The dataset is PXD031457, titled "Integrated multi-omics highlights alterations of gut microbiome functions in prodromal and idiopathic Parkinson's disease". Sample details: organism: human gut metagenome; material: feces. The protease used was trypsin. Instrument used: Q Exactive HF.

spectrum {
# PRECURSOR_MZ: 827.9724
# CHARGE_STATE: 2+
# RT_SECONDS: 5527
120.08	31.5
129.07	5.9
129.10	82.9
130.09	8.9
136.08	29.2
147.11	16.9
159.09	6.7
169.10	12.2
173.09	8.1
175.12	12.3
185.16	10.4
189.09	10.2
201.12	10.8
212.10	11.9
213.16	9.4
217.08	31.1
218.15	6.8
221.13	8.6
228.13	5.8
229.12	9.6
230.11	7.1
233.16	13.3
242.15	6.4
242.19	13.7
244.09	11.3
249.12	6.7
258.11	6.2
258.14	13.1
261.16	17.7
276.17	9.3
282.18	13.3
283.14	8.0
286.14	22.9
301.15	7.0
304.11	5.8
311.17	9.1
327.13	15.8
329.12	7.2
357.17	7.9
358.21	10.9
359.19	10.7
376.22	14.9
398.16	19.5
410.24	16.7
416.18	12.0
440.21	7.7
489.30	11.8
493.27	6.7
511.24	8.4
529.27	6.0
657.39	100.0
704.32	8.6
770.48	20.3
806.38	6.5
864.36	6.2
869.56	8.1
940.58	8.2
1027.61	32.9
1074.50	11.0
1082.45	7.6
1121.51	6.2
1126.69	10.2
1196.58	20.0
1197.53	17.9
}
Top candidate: LDGATAVSAVIPAIQTK, probability 99%
Mods: none
Calculated mass: 1653.9301 Da
Error: +0.1 ppm
Explained intensity: 52%
Bonds covered: 12 of 16
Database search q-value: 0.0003
Identified fragments: 147.11 -> y1, 376.22 -> y3, 489.30 -> y4, 657.39 -> y6, 770.48 -> y7, 869.56 -> y8, 940.58 -> y9, 1027.61 -> y10, 1126.69 -> y11, 229.12 -> b2, 286.14 -> b3, 357.17 -> b4, 529.27 -> b6, 129.10 -> y1-H2O, 130.09 -> y1-NH3, 358.21 -> y3-H2O, 359.19 -> y3-NH3, 440.21 -> b5-H2O, 201.12 -> a2, 258.14 -> a3, 212.10 -> internal-GAT-H2O, 230.11 -> internal-GAT, 244.09 -> internal-DGA, 282.18 -> internal-IPA, 301.15 -> internal-GATA, 410.24 -> internal-PAIQ